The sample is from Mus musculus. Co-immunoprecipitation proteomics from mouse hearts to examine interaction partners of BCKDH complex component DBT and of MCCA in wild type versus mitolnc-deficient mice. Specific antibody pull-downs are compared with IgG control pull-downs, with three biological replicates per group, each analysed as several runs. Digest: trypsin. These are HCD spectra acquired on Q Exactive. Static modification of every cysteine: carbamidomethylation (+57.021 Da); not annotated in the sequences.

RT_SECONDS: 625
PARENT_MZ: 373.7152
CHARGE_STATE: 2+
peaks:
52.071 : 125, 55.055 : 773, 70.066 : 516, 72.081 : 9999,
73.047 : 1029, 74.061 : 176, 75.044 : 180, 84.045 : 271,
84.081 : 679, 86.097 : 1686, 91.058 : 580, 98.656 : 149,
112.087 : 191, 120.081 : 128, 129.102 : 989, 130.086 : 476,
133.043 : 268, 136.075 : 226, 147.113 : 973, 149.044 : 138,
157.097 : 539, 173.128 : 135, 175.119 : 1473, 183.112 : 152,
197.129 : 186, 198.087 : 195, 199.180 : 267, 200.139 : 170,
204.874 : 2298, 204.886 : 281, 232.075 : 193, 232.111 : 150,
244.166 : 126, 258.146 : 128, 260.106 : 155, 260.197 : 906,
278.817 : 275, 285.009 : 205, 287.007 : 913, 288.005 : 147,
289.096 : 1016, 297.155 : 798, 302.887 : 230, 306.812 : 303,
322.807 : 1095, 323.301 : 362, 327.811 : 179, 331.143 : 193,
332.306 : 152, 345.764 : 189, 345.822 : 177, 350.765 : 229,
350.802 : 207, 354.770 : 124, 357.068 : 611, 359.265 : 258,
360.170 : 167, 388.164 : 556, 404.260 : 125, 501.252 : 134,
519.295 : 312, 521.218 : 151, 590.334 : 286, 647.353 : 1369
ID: VGACVLK (99%)
PTMs: only the fixed ones; Molecular formula: C32H59N9O9S; Bonds covered: 6 of 6; Source protein: Prostamide/prostaglandin F synthase (Prxl2b, Q9DB60); Residues: 9-15; Taxon: Mus musculus; Precursor neutral mass: 745.416 Da; Residues whose order the peaks leave open: none
Annotation:
y1	147.113
y2	260.197
y3	359.265
y4	519.295
y5	590.334
y6	647.353
b2	157.097
b4	388.164
y1-NH3	130.086
a2	129.102
a3	200.139
a4	360.170
int. AC	232.075
int. CV-CO	232.111
int. CV	260.106
int. GAC	289.096
int. ACV	331.143
imm V	72.081
imm K-NH3	84.081
imm L/I	86.097
imm C(cam)	133.043